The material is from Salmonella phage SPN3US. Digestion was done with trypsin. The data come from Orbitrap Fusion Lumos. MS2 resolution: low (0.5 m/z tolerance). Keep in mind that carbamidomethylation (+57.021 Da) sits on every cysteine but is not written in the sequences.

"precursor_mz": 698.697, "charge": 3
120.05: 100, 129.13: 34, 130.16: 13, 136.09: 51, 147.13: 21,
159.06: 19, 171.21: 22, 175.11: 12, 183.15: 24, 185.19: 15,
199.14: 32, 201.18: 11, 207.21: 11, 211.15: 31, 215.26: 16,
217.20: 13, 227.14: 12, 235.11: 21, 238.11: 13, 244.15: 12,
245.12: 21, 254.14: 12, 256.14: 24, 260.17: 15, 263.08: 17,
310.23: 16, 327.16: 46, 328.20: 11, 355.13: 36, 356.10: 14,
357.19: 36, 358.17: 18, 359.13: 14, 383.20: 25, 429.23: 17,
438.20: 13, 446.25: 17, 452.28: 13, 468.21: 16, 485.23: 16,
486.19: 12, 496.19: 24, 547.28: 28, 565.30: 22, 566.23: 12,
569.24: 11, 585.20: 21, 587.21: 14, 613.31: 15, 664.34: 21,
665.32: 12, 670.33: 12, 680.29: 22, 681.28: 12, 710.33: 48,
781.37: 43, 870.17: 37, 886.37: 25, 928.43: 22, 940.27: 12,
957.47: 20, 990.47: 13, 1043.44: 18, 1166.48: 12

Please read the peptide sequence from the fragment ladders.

Precursor neutral mass is 2093.069 Da (m/z 698.697, charge state 3+).

y ions read from the C-terminal end; the starting point is water plus a proton (19.018):
y1 147.13: +128.11 = K/Q
y2 260.17: +113.04 = L/I
y? 446.25: +186.08 = a gap (could be W, or A + D, or E + G, or S + V, in either order)
y? 547.28: +101.03 = T
y? 710.33: +163.05 = Y
y? 781.37: +71.04 = A
y? 928.43: +147.06 = F
y? 1043.44: +115.01 = D
Gap between the last y ion and the whole peptide (MH+): 1050.64 = an unresolved gap

b series, N-terminal end first, starting from the mass of a proton (1.007):
b2 227.14: +226.13 = a gap (could be E + P, or L/I + L/I, in either order)
b3 355.13: +127.99 = K/Q
b5 613.31: +258.18 = possibly E + E
b6 670.33: +57.02 = G
b? 1166.48: +496.15 = an unresolved gap

Across the two ladders, b 670.33 to the complement of y 1043.44: 381.31 = an unresolved gap

The steps fix <gap 226.13>(K/Q)<gap 258.18>G<gap 381.31>DFAYT<gap 186.08>L(K/Q), where a mass stands for residues that they leave open. L stands for leucine or isoleucine, which have the same mass.

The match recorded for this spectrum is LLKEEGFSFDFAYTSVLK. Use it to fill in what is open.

The gap of 226.13 is LL, calculated 226.168.
The gap of 258.18 is EE, calculated 258.085.
The gap of 381.31 is FSF, calculated 381.169.
The gap of 186.08 is SV, calculated 186.100.
Its calculated mass is 2093.072 Da, and the precursor gives 2093.069.

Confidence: 0.99
Interpreted peaks:
- 120.05: immonium F
- 136.09: immonium Y
- 710.33: y6
- 327.16: a3
- 781.37: y7
- 870.17: y15(2+)
- 355.13: b3
- 129.13: y1-H2O
- 199.14: a2
- 547.28: y5
- 886.37: b8-H2O
- 928.43: y8
- 147.13: y1
- 1043.44: y9
- 446.25: y4
- 429.23: y4-NH3
- 260.17: y2
- 613.31: b5
- 227.14: b2
- 670.33: b6
- 1166.48: b10